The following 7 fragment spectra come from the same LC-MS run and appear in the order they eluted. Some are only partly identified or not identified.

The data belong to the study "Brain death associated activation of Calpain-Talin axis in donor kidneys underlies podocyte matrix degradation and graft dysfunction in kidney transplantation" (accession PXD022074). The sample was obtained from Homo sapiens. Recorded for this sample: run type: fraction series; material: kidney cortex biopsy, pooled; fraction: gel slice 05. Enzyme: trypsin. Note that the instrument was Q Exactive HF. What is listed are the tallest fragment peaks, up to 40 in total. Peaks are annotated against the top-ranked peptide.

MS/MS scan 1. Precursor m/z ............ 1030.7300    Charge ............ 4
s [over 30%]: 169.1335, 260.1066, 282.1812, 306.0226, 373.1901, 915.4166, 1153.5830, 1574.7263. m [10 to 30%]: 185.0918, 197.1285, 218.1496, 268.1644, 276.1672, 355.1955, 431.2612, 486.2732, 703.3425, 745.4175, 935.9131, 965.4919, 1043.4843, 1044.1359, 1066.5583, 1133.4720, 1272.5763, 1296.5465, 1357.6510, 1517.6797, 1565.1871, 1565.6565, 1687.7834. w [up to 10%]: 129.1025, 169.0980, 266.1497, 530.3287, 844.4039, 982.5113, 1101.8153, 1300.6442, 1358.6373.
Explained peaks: y2 276.1672, y6 703.3425, y8 915.4166, y10 1133.4720, y11 1296.5465, y16 2+ 935.9131, y29 3+ 1043.4843, b2-H2O 169.0980, internal PVA 268.1644, internal SPVA 355.1955
Ranking:
1) VSSPVASGMSSPSGGSTVSFSHTLPDFSKYSMPDNSPETR as its M+2 isotope	0.60

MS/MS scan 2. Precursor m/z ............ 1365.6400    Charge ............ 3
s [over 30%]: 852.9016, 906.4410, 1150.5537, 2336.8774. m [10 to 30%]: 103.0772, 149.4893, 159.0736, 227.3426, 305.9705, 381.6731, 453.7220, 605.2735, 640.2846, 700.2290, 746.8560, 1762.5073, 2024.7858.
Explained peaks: y7 906.4410, y7 2+ 453.7220, y10 2+ 605.2735, y13 2+ 746.8560, y15 2+ 852.9016, y21 2+ 1150.5537
Ranking:
1) SSQNSLLSDGFGSNVGEDPQGTLVPDLGLGMDGPYERER as its M+1 isotope	0.35
2) SSQN[Deamidated]SLLSDGFGSNVGEDPQGTLVPDLGLGMDGPYERER	0.10
3) SSQNSLLSDGFGSN[Deamidated]VGEDPQGTLVPDLGLGMDGPYERER	0.10

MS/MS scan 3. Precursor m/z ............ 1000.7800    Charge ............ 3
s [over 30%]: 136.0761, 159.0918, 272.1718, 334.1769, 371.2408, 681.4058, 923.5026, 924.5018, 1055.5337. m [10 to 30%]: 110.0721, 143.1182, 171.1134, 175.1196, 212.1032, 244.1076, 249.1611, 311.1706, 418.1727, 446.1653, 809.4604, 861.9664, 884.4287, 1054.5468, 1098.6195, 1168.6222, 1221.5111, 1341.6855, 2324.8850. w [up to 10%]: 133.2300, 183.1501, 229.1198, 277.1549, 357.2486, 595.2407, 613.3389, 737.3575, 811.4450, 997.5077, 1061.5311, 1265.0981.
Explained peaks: y3 357.2486, y6 737.3575, y7 884.4287, y8 997.5077, y11 1341.6855, b4 446.1653, a4 418.1727, imm Y 136.0761, imm W 159.0918
Ranking:
1) SDGWLWC[Carbamidomethyl]GTTTDYDTDKLFGYC[Carbamidomethyl]PLK as its M+1 isotope	0.90

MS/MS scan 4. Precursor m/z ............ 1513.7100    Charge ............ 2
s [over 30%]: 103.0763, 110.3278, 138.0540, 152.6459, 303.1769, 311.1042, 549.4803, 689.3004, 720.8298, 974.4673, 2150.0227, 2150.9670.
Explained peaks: y2 303.1769, y9 974.4673, y20 2150.0227, b2 311.1042, b6-NH3 689.3004
Ranking:
1) YM[Oxidation]NPAIVAPDGFDIIDMTAGGQINSDQR as its M+1 isotope	0.35
2) YMNPAIVAPDGFDIIDM[Oxidation]TAGGQINSDQR as its M+1 isotope	0.20

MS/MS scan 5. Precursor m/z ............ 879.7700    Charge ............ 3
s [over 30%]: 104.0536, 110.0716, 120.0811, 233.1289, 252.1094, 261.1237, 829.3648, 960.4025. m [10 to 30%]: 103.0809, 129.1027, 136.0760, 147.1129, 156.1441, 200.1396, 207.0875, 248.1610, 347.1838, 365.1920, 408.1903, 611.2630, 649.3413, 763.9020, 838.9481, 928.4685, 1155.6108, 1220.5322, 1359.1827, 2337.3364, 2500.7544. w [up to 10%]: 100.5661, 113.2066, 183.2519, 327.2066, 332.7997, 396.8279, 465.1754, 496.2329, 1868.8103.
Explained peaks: y1 147.1129, y2 248.1610, y7 928.4685, y9 1155.6108, b2 252.1094, b3 365.1920, b4 496.2329, b5 611.2630, b7 829.3648, b8 960.4025, b10 1220.5322, y1-H2O 129.1027, b3-H2O 347.1838, internal PY-CO 233.1289, internal PY 261.1237, internal PYF 408.1903, imm M 104.0536, imm H 110.0716, imm F 120.0811, imm Y 136.0760
Ranking:
1) HNIMDFAMPYFIQVM[Oxidation]KEYLTK as its M+2 isotope	0.99

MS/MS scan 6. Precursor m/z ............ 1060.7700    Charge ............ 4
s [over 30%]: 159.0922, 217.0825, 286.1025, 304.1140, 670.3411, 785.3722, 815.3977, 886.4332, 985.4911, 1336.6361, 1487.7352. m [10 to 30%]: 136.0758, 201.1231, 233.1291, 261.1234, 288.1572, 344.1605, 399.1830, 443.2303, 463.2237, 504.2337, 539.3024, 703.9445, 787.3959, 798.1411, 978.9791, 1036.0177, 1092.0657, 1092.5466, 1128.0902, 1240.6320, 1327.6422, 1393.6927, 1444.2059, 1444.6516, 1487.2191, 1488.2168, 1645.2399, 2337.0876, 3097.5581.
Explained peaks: y5 539.3024, y6 670.3411, y7 785.3722, y9 985.4911, y12 1240.6320, y13 3+ 443.2303, y18 2+ 978.9791, y20 2+ 1092.0657, y25 2+ 1336.6361, y28 2+ 1487.2191, b2 217.0825, b3 304.1140, b5 504.2337, y4-NH3 2+ 233.1291, y25-H2O 2+ 1327.6422, b3-H2O 286.1025, b4-H2O 399.1830, internal SL 201.1231, internal PY 261.1234, internal SLS 288.1572, imm Y 136.0758, imm W 159.0922
Ranking:
1) SESLSPYTTWLSTISDTDALLAEWDKSGVVTVDMGGHIR as its M+2 isotope	0.90

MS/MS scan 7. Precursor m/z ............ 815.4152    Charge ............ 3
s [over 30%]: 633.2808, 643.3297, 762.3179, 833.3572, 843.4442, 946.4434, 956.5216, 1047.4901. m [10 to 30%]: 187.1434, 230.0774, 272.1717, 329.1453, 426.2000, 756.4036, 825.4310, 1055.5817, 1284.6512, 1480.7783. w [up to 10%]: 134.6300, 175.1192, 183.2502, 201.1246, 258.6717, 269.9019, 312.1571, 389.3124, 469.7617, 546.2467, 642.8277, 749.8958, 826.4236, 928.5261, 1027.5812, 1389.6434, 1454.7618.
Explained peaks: y1 175.1192, y2 272.1717, y4 546.2467, y5 633.2808, y6 762.3179, y7 833.3572, y8 946.4434, y9 1047.4901, y12 1389.6434, b5 643.3297, b6 756.4036, b7 843.4442, b8 956.5216, b9 1055.5817, b11 1284.6512, b11 2+ 642.8277, b13 2+ 749.8958, b7-H2O 825.4310, b7-NH3 826.4236, b8-H2O 2+ 469.7617, b13-H2O 1480.7783, a8 928.5261, internal LS 201.1246, internal ND 230.0774, internal VND 329.1453
Ranking:
1) [Delta:H(2)C(2)]-M[Oxidation]RDVVLSIVNDLTIAESNC[Carbamidomethyl]PR	0.70